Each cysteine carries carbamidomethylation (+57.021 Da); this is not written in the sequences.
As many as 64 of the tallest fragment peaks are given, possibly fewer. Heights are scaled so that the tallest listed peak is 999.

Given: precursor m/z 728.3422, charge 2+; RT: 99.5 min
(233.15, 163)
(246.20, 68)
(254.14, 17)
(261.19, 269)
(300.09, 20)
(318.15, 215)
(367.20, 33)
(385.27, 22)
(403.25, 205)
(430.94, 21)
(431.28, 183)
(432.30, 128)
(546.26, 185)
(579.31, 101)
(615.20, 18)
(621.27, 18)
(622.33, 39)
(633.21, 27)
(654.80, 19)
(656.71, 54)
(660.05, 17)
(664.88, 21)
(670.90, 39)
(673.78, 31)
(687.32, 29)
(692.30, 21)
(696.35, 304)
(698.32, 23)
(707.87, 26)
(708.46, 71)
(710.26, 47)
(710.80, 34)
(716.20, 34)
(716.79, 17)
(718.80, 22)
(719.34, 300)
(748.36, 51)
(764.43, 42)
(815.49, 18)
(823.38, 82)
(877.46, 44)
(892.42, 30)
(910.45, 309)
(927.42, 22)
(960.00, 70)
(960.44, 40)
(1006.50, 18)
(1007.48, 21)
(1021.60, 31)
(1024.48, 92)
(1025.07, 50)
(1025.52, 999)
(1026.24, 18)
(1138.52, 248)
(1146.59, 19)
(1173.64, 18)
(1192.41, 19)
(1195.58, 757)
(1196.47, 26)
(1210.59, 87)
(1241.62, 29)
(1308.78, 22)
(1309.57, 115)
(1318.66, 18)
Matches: {"M(ox)LGIDSDEFWVK": "99%"}
PTMs: oxidation on M1
Elemental formula: C66H98N14O21S
Share of listed intensity explained: 79%
Cleavages seen: 11 of 11
Neutral mass: 1454.670 Da
Residues the ladder does not order: none
Matched peaks:
y2	246.20
y3	432.30
y4	579.31
y5	708.46
y6	823.38
y7	910.45
y8	1025.52
y9	1138.52
y10	1195.58
y11	1308.78
b2	261.19
b3	318.15
b4	431.28
b5	546.26
b6	633.21
b7	748.36
b8	877.46
b9	1024.48
b10	1210.59
b11	1309.57
y7-H2O	892.42
y8-H2O	1007.48
b3-H2O	300.09
b9-H2O	1006.50
a2	233.15
a4	403.25
prec-H2O^2	719.34
y10 M+1	1196.47

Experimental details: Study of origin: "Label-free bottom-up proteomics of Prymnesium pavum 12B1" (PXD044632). The sample was obtained from Prymnesium parvum. Recorded for this sample: strain: 12B1; material: lyophilized cell pellet; extract: tryptic peptides (urea/SDS lysate). Enzyme used for proteolysis: trypsin. Acquisition details: instrument Orbitrap Fusion, fragmentation CID. Fragment masses are of low resolution, good to about 0.5 m/z.